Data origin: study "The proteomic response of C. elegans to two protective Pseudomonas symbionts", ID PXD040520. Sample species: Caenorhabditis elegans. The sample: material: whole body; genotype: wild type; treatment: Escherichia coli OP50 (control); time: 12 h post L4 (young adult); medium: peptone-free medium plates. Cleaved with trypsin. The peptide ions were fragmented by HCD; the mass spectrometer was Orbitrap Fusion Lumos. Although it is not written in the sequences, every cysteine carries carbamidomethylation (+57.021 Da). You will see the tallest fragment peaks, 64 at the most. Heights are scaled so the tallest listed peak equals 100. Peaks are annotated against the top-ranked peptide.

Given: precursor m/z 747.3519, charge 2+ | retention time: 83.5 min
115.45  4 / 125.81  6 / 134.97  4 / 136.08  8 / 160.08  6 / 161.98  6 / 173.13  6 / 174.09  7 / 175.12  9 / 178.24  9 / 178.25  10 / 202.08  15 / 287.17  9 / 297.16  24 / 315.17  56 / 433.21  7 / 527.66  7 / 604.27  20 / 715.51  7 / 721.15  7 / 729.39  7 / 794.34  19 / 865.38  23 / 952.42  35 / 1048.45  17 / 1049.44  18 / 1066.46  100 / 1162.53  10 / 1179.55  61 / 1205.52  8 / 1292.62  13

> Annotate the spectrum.
y1 (175.12), y3 (433.21), y5 (604.27), y6 (794.34), y7 (865.38), y8 (952.42), y9 (1066.46), y10 (1179.55), y11 (1292.62), b2 (202.08), b3 (315.17), y9-H2O (1048.45), y9-NH3 (1049.44), y10-NH3 (1162.53), b3-H2O (297.16), a2 (174.09), a3 (287.17)

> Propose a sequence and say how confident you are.
* NSLINSAW[Trp->Kynurenin]GNEER [0.90]

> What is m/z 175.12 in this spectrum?
m/z 175.12 is identified as y1, representing the last residue (R), charge 1+.

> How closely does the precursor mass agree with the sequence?
Theory gives m/z 747.3526; the error is then -0.9 ppm.

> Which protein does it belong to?
32 kDa GBP (lec-2, Q20684), residues 1172 to 1184.

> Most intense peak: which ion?
At m/z 1066.46 the ion is y9, which denotes the last 9 residues (NSAWGNEER), charge 1+.